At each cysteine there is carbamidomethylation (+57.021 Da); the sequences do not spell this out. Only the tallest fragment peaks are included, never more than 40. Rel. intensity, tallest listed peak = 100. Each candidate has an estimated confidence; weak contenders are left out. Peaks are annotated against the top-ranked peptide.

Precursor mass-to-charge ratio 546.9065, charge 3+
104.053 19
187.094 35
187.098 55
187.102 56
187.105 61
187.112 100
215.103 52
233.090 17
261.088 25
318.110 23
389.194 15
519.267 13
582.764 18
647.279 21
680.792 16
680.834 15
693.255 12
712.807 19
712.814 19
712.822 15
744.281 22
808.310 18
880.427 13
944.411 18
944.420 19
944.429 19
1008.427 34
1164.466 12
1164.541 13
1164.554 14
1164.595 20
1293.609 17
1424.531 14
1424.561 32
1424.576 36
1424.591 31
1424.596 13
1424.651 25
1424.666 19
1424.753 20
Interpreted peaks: 693.255 is y5, 808.310 is y6 +D, 1008.427 is y8 +TV, 1164.466 is y10 +GV, 582.764 is y10^2, 647.279 is y11^2 +E, 1424.591 is y12 +M, 712.807 is y12^2, 215.103 is b2 +DV, 944.420 is y8-CH4SO, 680.792 is y12-CH4SO^2, 187.105 is a2, 318.110 is internal-MEG, 104.053 is immonium M
Match: DVMEGVTVDDHM(+15.99)M(+15.99)K (good)
Chemical formula: C65H107N17O26S3 | Share of listed intensity explained: 35% | Bonds covered: 6 of 13 | Observed mass: 1637.698 Da | Order not shown by the fragments: D1-V2, G5-V6, T7-V8, D10-K14

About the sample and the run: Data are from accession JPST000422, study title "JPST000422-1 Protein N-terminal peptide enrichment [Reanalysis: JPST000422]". Sample conditions: run type: fraction series; organism: Homo sapiens; strain: HEK293T; material: cells; extract: TrypN digest, SCX salt gradient fractionation; fraction: SCX fraction 26. Proteins were subjected to digestion with trypsin. Spectra from Orbitrap Fusion Lumos.